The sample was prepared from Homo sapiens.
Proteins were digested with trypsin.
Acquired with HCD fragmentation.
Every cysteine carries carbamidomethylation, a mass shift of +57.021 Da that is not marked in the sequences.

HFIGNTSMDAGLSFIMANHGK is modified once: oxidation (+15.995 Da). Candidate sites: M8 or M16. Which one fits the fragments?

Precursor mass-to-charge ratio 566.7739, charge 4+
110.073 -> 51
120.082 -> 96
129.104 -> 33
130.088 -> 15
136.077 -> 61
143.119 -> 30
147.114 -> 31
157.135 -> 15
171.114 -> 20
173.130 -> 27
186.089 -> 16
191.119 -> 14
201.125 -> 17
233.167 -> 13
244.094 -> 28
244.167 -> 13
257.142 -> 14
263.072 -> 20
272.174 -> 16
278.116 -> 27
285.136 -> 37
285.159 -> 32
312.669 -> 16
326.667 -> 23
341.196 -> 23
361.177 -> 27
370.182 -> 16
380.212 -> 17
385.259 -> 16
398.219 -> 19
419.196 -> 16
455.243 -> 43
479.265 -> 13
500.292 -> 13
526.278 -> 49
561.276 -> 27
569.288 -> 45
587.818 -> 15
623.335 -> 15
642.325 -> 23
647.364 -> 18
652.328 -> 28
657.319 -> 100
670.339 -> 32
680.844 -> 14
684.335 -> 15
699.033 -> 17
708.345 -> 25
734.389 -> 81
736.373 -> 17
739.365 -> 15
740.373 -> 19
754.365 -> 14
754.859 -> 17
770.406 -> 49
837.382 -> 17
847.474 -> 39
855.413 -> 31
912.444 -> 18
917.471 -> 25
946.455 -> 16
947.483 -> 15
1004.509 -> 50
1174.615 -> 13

The modification sits at M8, so the peptide is HFIGNTSM[Oxidation]DAGLSFIMANHGK. y6 at 657.319, y7 at 770.406 and y9 at 1004.509 can be explained by M8 but not by M16.

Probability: 99%
Ions assigned:
| m/z | ion |
|---|---|
| 147.114 | y1 |
| 341.196 | y3 |
| 526.278 | y5 |
| 657.319 | y6 |
| 770.406 | y7 |
| 917.471 | y8 |
| 1004.509 | y9 |
| 1174.615 | y11 |
| 623.335 | y12++ |
| 680.844 | y13++ |
| 754.365 | y14++ |
| 285.136 | b2 |
| 398.219 | b3 |
| 455.243 | b4 |
| 569.288 | b5 |
| 670.339 | b6 |
| 129.104 | y1-H2O |
| 130.088 | y1-NH3 |
| 380.212 | b3-H2O |
| 652.328 | b6-H2O |
| 326.667 | b6-H2O++ |
| 739.365 | b7-H2O |
| 370.182 | b7-H2O++ |
| 257.142 | a2 |
| 143.119 | int. IG-CO |
| 171.114 | int. IG |
| 173.130 | int. LS-CO |
| 186.089 | int. AN |
| 201.125 | int. LS |
| 244.094 | int. DAG |
| 263.072 | int. M[Oxidation]D |
| 285.159 | int. IGN |
| 110.073 | immonium H |
| 120.082 | immonium F |